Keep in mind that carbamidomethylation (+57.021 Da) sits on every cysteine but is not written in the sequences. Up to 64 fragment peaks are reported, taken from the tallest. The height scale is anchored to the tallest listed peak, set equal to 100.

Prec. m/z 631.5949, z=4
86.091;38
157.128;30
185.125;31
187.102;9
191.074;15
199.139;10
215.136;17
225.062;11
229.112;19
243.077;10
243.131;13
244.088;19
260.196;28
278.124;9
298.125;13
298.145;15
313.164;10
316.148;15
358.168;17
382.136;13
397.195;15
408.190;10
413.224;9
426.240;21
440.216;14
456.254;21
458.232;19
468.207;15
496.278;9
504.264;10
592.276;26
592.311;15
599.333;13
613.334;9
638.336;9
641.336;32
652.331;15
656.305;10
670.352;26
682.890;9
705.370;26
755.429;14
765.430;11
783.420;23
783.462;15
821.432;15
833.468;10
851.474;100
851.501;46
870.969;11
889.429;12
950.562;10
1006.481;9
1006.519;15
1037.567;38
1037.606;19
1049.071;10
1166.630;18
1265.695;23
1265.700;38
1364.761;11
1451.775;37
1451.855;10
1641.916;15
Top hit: AIIEDAGLVW[+3.9949]SVVESVPIHEDIK, 90%
Mods: oxidation to kynurenine on W10; From protein: Mannonate dehydratase (uxuA, P24215); Position in protein: 50-72; Species: Escherichia coli
Peak assignments:
260.196  y(2)
504.264  y(4)
641.336  y(5)
851.474  y(7)
426.240  y(7)^2+
1037.567  y(9)
1166.630  y(10)
1265.695  y(11)
1364.761  y(12)
682.890  y(12)^2+
1451.775  y(13)
821.432  y(14)^2+
870.969  y(15)^2+
1049.071  y(19)^2+
613.334  b(6)
670.352  b(7)
783.420  b(8)
833.468  y(7)-H2O
652.331  b(7)-H2O
765.430  b(8)-H2O
382.136  internal HED
592.276  internal PIHED

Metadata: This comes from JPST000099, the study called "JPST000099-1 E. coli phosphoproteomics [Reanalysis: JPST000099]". Species of origin: Escherichia coli. Conditions of this sample: extract: phosphopeptide enrichment. Digest: trypsin. Instrument | TripleTOF 5600.